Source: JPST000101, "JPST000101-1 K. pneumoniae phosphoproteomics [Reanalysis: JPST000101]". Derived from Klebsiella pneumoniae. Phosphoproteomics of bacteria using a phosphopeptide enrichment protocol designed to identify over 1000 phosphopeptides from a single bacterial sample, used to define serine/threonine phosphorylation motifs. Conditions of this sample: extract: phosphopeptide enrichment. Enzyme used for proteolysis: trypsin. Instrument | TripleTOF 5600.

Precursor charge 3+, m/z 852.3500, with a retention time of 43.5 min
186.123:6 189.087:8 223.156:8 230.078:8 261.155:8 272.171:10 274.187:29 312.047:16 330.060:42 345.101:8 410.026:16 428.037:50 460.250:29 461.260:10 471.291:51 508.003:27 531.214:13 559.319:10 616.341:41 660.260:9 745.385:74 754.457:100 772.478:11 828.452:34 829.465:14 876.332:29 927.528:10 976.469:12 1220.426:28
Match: [Carbamidomethyl]-SRDDESENDDFDDNVEGVGEVR
Reliability: outside chance
Identified fragments: y(2)+ = 274.187 | internal-NDD = 345.101 | y(4)+ = 460.250 | b(4)+ = 531.214 | y(5)+ = 559.319 | y(6)+ = 616.341 | b(5)+ = 660.260 | y(7)+ = 745.385 | b(7)+ = 876.332 | b(10)+ = 1220.426